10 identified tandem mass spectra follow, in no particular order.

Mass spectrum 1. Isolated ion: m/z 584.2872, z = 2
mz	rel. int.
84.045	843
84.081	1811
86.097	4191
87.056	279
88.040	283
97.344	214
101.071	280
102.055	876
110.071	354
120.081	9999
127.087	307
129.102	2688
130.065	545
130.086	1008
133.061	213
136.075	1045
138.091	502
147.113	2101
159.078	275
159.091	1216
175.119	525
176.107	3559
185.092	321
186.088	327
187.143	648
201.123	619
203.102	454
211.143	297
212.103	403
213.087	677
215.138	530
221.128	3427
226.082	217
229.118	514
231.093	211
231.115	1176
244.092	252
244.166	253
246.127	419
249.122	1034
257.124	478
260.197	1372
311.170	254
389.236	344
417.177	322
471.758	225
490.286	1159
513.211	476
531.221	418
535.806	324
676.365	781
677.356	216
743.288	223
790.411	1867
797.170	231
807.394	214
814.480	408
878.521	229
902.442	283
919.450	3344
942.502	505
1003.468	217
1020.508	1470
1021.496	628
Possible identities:
1. FTENWTEIK, 99%
Labelled peaks: 84.045 is imm(E-H2O) | 84.081 is imm(K-NH3) | 86.097 is imm(L/I) | 87.056 is imm(N) | 102.055 is imm(E) | 120.081 is imm(F) | 129.102 is y1-H2O | 130.086 is y1-NH3 | 147.113 is y1 | 159.091 is imm(W) | 221.128 is a2 | 226.082 is internal-EN-H2O | 231.115 is b2-H2O | 244.092 is internal-EN | 249.122 is b2 | 260.197 is y2 | 389.236 is y3 | 417.177 is internal-WTE | 490.286 is y4 | 531.221 is internal-TENW | 676.365 is y5 | 790.411 is y6 | 919.450 is y7

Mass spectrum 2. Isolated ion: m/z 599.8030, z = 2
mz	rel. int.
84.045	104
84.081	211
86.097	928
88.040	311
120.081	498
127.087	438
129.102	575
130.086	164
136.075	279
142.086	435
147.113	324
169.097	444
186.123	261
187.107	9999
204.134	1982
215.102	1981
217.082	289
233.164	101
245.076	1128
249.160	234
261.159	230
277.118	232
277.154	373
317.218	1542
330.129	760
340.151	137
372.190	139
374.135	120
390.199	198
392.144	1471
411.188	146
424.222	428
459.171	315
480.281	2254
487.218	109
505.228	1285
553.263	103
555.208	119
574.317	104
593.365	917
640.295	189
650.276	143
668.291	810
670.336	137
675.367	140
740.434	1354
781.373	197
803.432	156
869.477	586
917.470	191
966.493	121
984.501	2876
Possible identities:
1. DVDEFIYIGK, 99%
Labelled peaks: 84.045 is imm(E-H2O) | 84.081 is imm(K-NH3) | 86.097 is imm(L/I) | 88.040 is a1 | 120.081 is imm(F) | 129.102 is y1-H2O | 130.086 is y1-NH3 | 136.075 is imm(Y) | 147.113 is y1 | 186.123 is y2-H2O | 187.107 is a2 | 204.134 is y2 | 215.102 is b2 | 217.082 is internal-DE-CO | 233.164 is internal-FI-CO | 245.076 is internal-DE | 249.160 is internal-IY-CO | 261.159 is internal-FI | 277.118 is internal-EF | 277.154 is internal-IY | 317.218 is y3 | 330.129 is b3 | 372.190 is internal-EFI-H2O | 374.135 is internal-DEF-H2O | 390.199 is internal-EFI | 392.144 is internal-DEF | 424.222 is internal-FIY | 459.171 is b4 | 480.281 is y4 | 505.228 is internal-DEFI | 553.263 is internal-EFIY | 593.365 is y5 | 740.434 is y6 | 869.477 is y7 | 966.493 is y8-H2O | 984.501 is y8

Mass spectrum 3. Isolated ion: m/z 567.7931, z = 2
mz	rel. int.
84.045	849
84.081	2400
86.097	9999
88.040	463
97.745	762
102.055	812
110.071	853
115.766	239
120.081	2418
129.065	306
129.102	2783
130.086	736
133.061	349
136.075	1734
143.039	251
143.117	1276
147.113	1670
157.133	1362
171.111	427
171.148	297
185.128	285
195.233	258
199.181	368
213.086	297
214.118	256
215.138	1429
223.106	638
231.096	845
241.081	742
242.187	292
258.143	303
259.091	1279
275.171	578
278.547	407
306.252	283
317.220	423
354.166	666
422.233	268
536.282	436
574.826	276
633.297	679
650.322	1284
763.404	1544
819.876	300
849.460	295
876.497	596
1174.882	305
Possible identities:
1. EELLNNFQK, 99%
Labelled peaks: 84.045 is imm(E-H2O) | 84.081 is imm(K-NH3) | 86.097 is imm(L/I) | 102.055 is a1 | 120.081 is imm(F) | 129.102 is y1-H2O | 130.086 is y1-NH3 | 147.113 is y1 | 231.096 is a2 | 241.081 is b2-H2O | 258.143 is y2-NH3 | 259.091 is b2 | 275.171 is y2 | 354.166 is b3-H2O | 422.233 is y3 | 536.282 is y4 | 633.297 is y5-NH3 | 650.322 is y5 | 763.404 is y6 | 876.497 is y7

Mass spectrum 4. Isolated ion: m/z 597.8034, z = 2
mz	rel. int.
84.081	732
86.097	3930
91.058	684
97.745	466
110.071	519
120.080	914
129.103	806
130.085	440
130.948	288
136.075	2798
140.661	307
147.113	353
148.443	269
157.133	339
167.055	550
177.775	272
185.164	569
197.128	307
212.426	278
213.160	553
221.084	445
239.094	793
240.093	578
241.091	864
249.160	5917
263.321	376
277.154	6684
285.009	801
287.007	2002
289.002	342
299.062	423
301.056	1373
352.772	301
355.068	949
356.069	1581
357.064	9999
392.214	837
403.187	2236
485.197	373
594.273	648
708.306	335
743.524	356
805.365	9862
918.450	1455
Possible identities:
1. YIIPNSDASSK, 99%
Labelled peaks: 84.081 is imm(K-NH3) | 86.097 is imm(L/I) | 129.103 is y1-H2O | 130.085 is y1-NH3 | 136.075 is imm(Y) | 147.113 is y1 | 249.160 is a2 | 277.154 is b2 | 392.214 is y4 | 403.187 is y8^2+ | 485.197 is internal-PNSDA | 594.273 is y6 | 805.365 is y8 | 918.450 is y9

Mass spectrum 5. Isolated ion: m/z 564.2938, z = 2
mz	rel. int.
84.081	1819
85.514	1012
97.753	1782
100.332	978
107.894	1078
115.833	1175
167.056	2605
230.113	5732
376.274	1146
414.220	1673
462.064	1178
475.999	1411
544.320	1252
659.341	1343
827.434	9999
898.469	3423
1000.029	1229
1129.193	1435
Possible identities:
1. TQAPADGQIAR, 90%
Labelled peaks: 230.113 is b2 | 414.220 is y8^2+ | 544.320 is y5 | 659.341 is y6 | 827.434 is y8 | 898.469 is y9

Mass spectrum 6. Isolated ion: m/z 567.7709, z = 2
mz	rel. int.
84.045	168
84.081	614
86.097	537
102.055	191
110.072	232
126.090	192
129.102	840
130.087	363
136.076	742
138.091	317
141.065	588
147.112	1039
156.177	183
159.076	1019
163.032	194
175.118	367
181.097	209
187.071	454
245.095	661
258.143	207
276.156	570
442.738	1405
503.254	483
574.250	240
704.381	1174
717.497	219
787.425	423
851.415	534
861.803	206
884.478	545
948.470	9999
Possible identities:
1. GEPM[Oxidation]SELVEK, 99%
Labelled peaks: 84.045 is imm(E-H2O) | 84.081 is imm(K-NH3) | 86.097 is imm(L/I) | 102.055 is imm(E) | 129.102 is y1-H2O | 130.087 is y1-NH3 | 147.112 is y1 | 159.076 is a2 | 187.071 is b2 | 245.095 is internal-PM[Oxidation] | 258.143 is y2-H2O | 276.156 is y2 | 574.250 is internal-PM[Oxidation]SEL | 704.381 is y6 | 851.415 is y7 | 948.470 is y8

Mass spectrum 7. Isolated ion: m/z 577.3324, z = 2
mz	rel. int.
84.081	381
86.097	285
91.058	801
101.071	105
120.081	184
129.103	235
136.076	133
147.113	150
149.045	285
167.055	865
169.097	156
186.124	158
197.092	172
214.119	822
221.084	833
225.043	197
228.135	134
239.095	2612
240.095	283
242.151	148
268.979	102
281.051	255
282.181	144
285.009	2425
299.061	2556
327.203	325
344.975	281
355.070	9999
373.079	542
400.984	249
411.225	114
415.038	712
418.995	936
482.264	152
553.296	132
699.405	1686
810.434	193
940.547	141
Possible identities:
1. VNLQPAIEAAK, 90%
Labelled peaks: 84.081 is imm(K-NH3) | 86.097 is imm(L/I) | 101.071 is imm(Q) | 129.103 is y1-H2O | 147.113 is y1 | 186.124 is a2 | 197.092 is b2-NH3 | 214.119 is b2 | 327.203 is b3 | 699.405 is y7 | 810.434 is y8-NH3 | 940.547 is y9

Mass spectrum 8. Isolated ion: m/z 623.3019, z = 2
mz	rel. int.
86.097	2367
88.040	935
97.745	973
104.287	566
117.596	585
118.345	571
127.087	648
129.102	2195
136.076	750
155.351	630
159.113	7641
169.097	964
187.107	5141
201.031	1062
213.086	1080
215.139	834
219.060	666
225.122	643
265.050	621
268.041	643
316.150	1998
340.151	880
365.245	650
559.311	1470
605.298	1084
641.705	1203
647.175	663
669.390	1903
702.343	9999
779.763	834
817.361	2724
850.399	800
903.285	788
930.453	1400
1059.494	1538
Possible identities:
1. SVELDPTNEGGK, 90%
Labelled peaks: 86.097 is imm(L/I) | 88.040 is imm(D) | 129.102 is y1-H2O | 159.113 is a2 | 169.097 is b2-H2O | 187.107 is b2 | 213.086 is internal-DP | 316.150 is b3 | 702.343 is y7 | 817.361 is y8 | 930.453 is y9 | 1059.494 is y10

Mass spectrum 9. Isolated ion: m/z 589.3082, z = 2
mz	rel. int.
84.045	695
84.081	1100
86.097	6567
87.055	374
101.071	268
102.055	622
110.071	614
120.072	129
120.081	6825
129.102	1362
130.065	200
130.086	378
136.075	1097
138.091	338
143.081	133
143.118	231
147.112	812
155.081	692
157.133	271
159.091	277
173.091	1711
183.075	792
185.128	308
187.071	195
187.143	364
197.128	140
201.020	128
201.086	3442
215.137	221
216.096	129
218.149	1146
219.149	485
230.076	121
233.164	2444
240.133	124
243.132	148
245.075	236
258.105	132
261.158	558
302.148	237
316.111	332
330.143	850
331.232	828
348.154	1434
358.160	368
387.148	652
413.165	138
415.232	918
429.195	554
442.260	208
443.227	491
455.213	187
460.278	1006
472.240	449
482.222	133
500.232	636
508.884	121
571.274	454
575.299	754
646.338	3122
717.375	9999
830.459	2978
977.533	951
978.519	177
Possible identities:
1. EAFIAADELAK, 99%
Labelled peaks: 84.045 is imm(E-H2O) | 84.081 is imm(K-NH3) | 86.097 is imm(L/I) | 102.055 is a1 | 120.081 is imm(F) | 129.102 is y1-H2O | 130.086 is y1-NH3 | 143.081 is internal-AA | 147.112 is y1 | 157.133 is internal-IA-CO | 173.091 is a2 | 183.075 is b2-H2O | 185.128 is internal-IA | 187.071 is internal-AD | 201.086 is b2 | 215.137 is internal-EL-CO | 218.149 is y2 | 233.164 is internal-FI-CO | 243.132 is internal-EL | 245.075 is internal-DE | 258.105 is internal-AAD | 261.158 is internal-FI | 316.111 is internal-ADE | 330.143 is b3-H2O | 331.232 is y3 | 348.154 is b3 | 358.160 is internal-DEL | 387.148 is internal-AADE | 429.195 is internal-ADEL | 442.260 is y4-H2O | 443.227 is b4-H2O | 460.278 is y4 | 575.299 is y5 | 646.338 is y6 | 717.375 is y7 | 830.459 is y8 | 977.533 is y9

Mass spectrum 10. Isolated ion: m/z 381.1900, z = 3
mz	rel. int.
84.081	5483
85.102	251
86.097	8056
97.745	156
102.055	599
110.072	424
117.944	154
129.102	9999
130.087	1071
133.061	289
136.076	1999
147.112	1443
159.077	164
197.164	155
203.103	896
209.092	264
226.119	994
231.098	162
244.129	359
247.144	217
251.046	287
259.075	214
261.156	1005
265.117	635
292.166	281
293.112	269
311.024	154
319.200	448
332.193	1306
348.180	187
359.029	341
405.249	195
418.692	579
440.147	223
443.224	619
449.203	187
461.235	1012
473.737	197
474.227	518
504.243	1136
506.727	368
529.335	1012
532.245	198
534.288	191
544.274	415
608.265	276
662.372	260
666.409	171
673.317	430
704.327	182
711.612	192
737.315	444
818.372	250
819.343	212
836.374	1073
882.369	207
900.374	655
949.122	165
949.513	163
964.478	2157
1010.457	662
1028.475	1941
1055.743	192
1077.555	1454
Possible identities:
1. LKYEM[Oxidation]EANK, 99%
Labelled peaks: 84.081 is imm(K-NH3) | 86.097 is imm(L/I) | 102.055 is imm(E) | 129.102 is y1-H2O | 130.087 is y1-NH3 | 136.076 is imm(Y) | 147.112 is y1 | 244.129 is y2-NH3 | 261.156 is y2 | 332.193 is y3 | 405.249 is b3 | 440.147 is internal-YEM[Oxidation] | 443.224 is y4-H2O | 461.235 is y4 | 534.288 is b4 | 544.274 is y5-CH4SO | 608.265 is y5 | 673.317 is y6-CH4SO | 737.315 is y6 | 836.374 is y7-CH4SO | 882.369 is y7-H2O | 900.374 is y7 | 964.478 is y8-CH4SO | 1010.457 is y8-H2O | 1028.475 is y8

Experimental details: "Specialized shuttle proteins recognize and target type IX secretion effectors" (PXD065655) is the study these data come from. Sample organism: Flavobacterium johnsoniae. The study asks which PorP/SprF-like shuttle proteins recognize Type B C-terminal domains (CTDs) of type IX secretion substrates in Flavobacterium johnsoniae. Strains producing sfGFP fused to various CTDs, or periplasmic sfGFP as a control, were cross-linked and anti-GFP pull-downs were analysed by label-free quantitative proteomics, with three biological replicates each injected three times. The digestion used trypsin. Run on Q Exactive Plus. Note that fragments of known charge are reported as if singly charged.